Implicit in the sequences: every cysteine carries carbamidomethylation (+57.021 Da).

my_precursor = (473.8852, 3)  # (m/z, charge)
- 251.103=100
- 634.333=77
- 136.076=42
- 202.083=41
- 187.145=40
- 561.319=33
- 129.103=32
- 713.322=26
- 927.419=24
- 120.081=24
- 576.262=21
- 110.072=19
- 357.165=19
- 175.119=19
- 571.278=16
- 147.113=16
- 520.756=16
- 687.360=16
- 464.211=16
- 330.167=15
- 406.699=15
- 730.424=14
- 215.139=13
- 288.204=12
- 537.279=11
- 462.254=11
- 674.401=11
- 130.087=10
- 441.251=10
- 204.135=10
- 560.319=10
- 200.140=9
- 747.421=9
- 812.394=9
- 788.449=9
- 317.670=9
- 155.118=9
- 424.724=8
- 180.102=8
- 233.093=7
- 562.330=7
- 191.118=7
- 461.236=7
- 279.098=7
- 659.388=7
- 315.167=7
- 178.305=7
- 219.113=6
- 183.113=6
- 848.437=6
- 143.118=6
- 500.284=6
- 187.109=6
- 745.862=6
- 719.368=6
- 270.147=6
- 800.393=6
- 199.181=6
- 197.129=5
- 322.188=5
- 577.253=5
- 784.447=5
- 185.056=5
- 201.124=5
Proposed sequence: DYTLDVHDEQGK (firm)
Chemical formula: C60H90N16O24
Calculated monoisotopic mass: 1418.6314 Da
Error: +1.7 ppm
Neutral mass: 1418.634 Da
Order not fixed by the main ion series: D1-Y2, E9-Q10
Peak identities: 110.07 (Imm-H), 129.10 (y1-H2O), 130.09 (y1-NH3), 136.08 (Imm-Y), 147.11 (y1), 187.11 (y2-NH3), 187.15 (int. TL-CO), 197.13 (int. TL-H2O), 204.14 (y2), 215.14 (int. TL), 251.10 (a2), 279.10 (b2), 315.17 (y3-NH3), 330.17 (int. TLD), 357.17 (y6++), 406.70 (y7++), 461.24 (y4), 464.21 (y8++), 520.76 (y9++), 571.28 (y10++), 576.26 (y5), 713.32 (y6), 812.39 (y7), 927.42 (y8)

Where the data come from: Proteins were digested with trypsin. Instrument used: Orbitrap Fusion Lumos. Fragmentation used: HCD.